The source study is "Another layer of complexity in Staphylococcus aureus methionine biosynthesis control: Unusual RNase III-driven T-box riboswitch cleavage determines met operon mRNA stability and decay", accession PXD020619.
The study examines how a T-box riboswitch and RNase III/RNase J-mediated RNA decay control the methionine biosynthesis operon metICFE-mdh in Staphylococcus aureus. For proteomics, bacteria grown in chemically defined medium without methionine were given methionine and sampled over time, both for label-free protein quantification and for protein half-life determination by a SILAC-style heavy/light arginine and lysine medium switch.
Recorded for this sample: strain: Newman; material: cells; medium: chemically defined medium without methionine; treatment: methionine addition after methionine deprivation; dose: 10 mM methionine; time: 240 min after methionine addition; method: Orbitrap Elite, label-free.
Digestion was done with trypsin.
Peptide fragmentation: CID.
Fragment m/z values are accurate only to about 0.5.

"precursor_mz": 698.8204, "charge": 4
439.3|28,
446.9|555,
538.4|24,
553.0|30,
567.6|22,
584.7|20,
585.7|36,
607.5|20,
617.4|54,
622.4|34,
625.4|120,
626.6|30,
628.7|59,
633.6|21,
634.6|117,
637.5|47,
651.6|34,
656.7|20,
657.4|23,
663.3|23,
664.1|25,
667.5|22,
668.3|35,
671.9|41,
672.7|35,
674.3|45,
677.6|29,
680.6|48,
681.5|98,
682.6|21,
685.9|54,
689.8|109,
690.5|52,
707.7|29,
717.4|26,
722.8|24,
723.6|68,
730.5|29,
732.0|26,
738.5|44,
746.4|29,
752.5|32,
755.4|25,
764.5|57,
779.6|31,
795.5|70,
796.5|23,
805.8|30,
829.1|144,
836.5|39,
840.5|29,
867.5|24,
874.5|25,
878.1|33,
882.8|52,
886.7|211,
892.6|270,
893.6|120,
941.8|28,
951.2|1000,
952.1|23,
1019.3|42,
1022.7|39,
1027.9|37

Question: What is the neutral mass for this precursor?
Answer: 2791.252 Da [(m/z − 1.00728) × 4].

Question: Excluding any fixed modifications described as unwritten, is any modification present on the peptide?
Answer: No modification to report.

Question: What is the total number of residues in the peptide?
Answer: Length: 24 residues.

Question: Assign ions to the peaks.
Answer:
mz,ion
439.3,y3
538.4,y4
625.4,y5
738.5,y6
795.5,y7
892.6,y8
446.9,y8++
829.1,b14++
886.7,b15++
951.2,b16++
634.6,b16+++
681.5,y12-H2O++
626.6,y5 isotope
796.5,y7 isotope
893.6,y8 isotope

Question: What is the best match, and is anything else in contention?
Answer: DKNSITNESHWTNEDEPGLSVYEK
Confidence: 0.99

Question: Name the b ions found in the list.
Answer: b14, b15 and b16.

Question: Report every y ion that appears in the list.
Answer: y3, y4, y5, y6, y7 and y8.